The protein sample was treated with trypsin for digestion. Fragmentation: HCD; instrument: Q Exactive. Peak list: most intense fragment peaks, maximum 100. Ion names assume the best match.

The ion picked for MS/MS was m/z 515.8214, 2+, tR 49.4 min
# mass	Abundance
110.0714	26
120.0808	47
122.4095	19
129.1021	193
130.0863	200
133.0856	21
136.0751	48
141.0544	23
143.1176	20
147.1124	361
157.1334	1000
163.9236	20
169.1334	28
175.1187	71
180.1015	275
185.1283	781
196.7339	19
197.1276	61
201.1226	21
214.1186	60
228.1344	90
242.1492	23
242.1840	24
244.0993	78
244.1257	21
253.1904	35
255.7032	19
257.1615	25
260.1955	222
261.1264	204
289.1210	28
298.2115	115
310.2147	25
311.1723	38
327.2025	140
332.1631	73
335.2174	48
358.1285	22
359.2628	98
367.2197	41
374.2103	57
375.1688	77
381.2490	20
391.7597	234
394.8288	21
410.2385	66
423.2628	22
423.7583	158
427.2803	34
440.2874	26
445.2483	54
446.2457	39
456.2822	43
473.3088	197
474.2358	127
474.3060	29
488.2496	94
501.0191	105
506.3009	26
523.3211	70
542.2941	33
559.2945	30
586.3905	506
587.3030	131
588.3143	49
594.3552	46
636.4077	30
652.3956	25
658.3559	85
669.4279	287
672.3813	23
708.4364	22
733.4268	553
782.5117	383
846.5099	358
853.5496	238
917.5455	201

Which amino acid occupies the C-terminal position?
K, lysine.

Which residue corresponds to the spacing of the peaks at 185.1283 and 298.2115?
A residue mass of 113.0841, that of leucine or isoleucine (L/I), matches the observed gap of 113.0832.

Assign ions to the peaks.
157.1334 a2, 185.1283 b2, 733.4268 y6, 586.3905 y5, 782.5117 y7-CH4SO, 147.1124 y1, 846.5099 y7, 669.4279 y6-CH4SO, 853.5496 y8-CH4SO, 391.7597 y7-CH4SO++, 260.1955 y2, 261.1264 internal LM[+15.9949], 917.5455 y8, 130.0863 y1-NH3, 473.3088 y4, 129.1021 y1-H2O, 423.7583 y7++, 327.2025 internal LNV, 474.2358 internal M[+15.9949]LNV, 298.2115 b3, 359.2628 y3, 488.2496 internal LM[+15.9949]LN, 228.1344 internal LN, 375.1688 internal M[+15.9949]LN, 332.1631 internal ALM[+15.9949], 214.1186 internal NV, 374.2103 internal LM[+15.9949]L, 445.2483 b4, 335.2174 y6-CH4SO++, 456.2822 y4-NH3, 367.2197 y6++, 440.2874 internal LNVL, 242.1840 y2-H2O, 381.2490 b4-CH4SO

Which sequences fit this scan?
LALM[+15.9949]LNVLK
Reliability: very high

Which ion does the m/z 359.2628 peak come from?
The ion y3 accounts for m/z 359.2628: the last 3 residues (VLK), charge 1+.

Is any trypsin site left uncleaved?
Count: 0.